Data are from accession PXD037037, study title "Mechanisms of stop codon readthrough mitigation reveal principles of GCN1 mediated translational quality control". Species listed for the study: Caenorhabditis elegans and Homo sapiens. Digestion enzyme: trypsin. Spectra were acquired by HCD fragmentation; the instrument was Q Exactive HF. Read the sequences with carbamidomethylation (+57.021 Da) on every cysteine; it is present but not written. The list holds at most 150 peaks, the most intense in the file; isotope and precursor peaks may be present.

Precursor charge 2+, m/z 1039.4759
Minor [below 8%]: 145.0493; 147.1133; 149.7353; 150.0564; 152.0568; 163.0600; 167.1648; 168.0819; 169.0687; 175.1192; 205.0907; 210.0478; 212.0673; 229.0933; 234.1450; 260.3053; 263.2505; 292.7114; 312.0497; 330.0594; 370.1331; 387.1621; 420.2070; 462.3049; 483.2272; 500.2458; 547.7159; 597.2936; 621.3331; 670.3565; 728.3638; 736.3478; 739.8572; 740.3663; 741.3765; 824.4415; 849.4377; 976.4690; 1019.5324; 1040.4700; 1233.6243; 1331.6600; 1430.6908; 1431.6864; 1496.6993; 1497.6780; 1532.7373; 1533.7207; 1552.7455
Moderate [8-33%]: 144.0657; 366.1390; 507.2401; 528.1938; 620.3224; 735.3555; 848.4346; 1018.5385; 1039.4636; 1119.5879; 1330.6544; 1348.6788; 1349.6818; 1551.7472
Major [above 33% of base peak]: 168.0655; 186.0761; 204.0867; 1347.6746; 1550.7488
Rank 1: N[Glycan:HexNAc2Hex2]NTGIIDLSGESK, probability 90%
Modified residues: an N-glycan of composition HexNAc2Hex2 on N1 | Formula: C83H140N18O43 | Bond coverage: 11 of 12 | From protein: Uncharacterized protein C44B7.5 (C44B7.5, Q18594) | Location: 197-209 | Taxon: Caenorhabditis elegans | Precursor neutral mass: 2076.937 Da
Peak labels: 147.1133 (y1+); 234.1450 (y2+); 420.2070 (y4+); 507.2401 (y5+); 620.3224 (y6+); 735.3555 (y7+); 848.4346 (y8+); 1018.5385 (y10+); 1119.5879 (y11+); 1233.6243 (y12+); 229.0933 (b2+); 387.1621 (b4+); 500.2458 (b5+); 728.3638 (b7+); 212.0673 (b2-NH3+); 370.1331 (b4-NH3+); 144.0657 (ox HexNAc fragment); 168.0655 (ox HexNAc-2H2O); 186.0761 (ox HexNAc-H2O); 204.0867 (ox HexNAc); 366.1390 (ox HexHexNAc); 528.1938 (ox Hex2HexNAc); 1347.6746 (Y0+); 1550.7488 (Y1+); 169.0687 (ox HexNAc-2H2O M+1); 205.0907 (ox HexNAc M+1); 849.4377 (y8+ M+1); 1348.6788 (Y0+ M+1); 1349.6818 (Y0+ M+2); 1551.7472 (Y1+ M+1); 1552.7455 (Y1+ M+2)